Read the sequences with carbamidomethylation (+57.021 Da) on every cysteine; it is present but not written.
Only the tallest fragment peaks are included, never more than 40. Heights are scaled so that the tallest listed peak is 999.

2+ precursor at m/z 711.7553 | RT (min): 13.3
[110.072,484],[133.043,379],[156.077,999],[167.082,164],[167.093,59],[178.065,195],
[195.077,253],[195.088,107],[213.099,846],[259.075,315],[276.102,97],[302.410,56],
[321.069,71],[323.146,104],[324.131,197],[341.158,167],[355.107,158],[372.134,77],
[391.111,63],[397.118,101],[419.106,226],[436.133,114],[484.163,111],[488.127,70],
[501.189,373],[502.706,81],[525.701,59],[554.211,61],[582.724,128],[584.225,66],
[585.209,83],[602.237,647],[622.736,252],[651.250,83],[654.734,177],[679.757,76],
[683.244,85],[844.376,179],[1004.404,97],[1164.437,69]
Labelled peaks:
156.077  y1
213.099  y2
341.158  y3
501.189  y4
602.237  y5
844.376  y6
1004.404  y7
502.706  y7^2
1164.437  y8
582.724  y8^2
259.075  b2
419.106  b3
195.088  y2-H2O
323.146  y3-H2O
324.131  y3-NH3
484.163  y4-NH3
584.225  y5-H2O
585.209  y5-NH3
195.077  b2-CH4SO
355.107  b3-CH4SO
391.111  a3
679.757  parent-CH4SO^2
321.069  internal CC
110.072  imm(H)
133.043  imm(C(cam))
Shortlist:
- [Gln->pyro-Glu]-QM[Oxidation]CCK[GG]TCQGH - 0.99
Modifications: cyclisation to pyroglutamate on the N-terminus, oxidation on M2 and a diglycine remnant of ubiquitin on K5
Share of listed intensity explained: 79%
Bond coverage: 8 of 9
Protein match: A disintegrin and metalloproteinase with thrombospondin motifs 6 (ADAMTS6, Q9UKP5)
Protein positions: 1108-1117
Organism: Homo sapiens

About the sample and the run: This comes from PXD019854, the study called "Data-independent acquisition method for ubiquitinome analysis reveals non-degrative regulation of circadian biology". The sample was obtained from Homo sapiens. Experimental condition: strain: U2OS; material: cells; treatment: MG132 (proteasome inhibitor); dose: 10 µM; time: 4 h; medium: DMEM with 10% fetal bovine serum; extract: diGly (K-ε-GG) antibody enrichment; fraction: pool P1. Proteins were subjected to digestion with trypsin. MS instrument: Q Exactive | fragmentation: HCD.